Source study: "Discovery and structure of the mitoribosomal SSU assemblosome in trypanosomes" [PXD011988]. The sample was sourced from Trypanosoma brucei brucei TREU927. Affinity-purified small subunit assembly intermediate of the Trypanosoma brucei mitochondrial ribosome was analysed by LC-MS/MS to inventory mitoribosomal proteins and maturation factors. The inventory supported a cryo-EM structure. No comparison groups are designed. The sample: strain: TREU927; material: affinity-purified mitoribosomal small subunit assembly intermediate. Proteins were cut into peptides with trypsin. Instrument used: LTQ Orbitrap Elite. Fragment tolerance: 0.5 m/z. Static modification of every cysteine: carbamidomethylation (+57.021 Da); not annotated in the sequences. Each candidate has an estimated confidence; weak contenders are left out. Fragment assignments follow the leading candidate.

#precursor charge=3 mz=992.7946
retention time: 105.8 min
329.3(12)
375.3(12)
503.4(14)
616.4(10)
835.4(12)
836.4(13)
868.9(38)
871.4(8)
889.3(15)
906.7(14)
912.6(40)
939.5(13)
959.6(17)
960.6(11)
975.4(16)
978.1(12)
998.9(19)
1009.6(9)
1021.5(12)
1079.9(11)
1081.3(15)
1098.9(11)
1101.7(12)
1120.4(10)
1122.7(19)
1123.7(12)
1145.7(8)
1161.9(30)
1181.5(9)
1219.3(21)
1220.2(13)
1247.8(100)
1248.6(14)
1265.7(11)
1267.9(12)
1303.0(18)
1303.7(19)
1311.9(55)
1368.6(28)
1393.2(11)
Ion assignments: {"375.3": "y3 +SLR", "503.4": "y4 +Q", "616.4": "y5 +L", "959.6": "y8 +DDL", "1122.7": "y9 +Y", "329.3": "b3 +TNL", "835.4": "b7", "1021.5": "b9 +AD", "1265.7": "b11 +DE", "871.4": "b16++", "1009.6": "b18++ +IY", "960.6": "y8 isotope", "1123.7": "y9 isotope"}
Candidate: TNLLDMFADDEASCSAIYDDLLQSLR
How sure: highly likely, 90%
Chemical formula: C126H198N32O47S2
Cleavages seen: 10 of 25
Neutral mass: 2975.362 Da
Order not shown by the fragments: T1-L3, L4-F7, A8-D9, D10-E11, A12-A16, D19-L21, S24-R26